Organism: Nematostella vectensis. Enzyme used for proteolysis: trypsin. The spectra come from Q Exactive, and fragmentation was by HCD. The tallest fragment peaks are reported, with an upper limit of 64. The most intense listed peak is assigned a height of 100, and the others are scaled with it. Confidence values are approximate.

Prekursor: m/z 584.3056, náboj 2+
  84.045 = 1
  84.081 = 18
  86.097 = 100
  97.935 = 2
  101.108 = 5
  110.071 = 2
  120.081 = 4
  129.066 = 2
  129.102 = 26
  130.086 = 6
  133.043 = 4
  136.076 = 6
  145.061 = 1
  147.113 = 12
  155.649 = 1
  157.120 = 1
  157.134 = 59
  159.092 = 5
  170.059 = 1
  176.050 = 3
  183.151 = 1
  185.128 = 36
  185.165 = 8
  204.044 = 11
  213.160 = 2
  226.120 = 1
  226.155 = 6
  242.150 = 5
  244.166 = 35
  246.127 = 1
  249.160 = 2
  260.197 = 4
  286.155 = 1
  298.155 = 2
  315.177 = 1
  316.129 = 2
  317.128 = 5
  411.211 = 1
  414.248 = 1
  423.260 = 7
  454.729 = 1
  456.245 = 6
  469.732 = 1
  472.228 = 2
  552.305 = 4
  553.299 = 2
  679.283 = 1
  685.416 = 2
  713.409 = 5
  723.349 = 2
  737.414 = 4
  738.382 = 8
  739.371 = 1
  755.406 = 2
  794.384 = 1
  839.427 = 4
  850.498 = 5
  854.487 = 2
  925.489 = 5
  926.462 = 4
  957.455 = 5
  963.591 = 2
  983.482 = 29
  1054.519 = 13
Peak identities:
86.10,imm(L/I)
157.13,a2
185.13,b2
983.48,y8
129.10,y1-H2O
84.08,imm(K-NH3)
1054.52,y9
147.11,y1
738.38,y5
423.26,y3
136.08,imm(Y)
130.09,y1-NH3
159.09,imm(W)
101.11,imm(K)
242.15,b3
839.43,y6
260.20,y2
552.31,y4
926.46,y7
316.13,WE internal
129.07,AG internal
145.06,GS internal
454.73,y7-H2O 2+
84.05,imm(E-H2O)
411.21,y6-H2O 2+
Peptide: LAGSTWEYLK
ID confidence: confident
PTMs: none
Chemical formula: C55H82N12O16
Share of listed intensity explained: 72%
Backbone bonds with an ion: 9 of 9
From protein: ADF-H domain-containing protein (NEMVEDRAFT_v1g236760, A7RYS8)
Protein's organism: Nematostella vectensis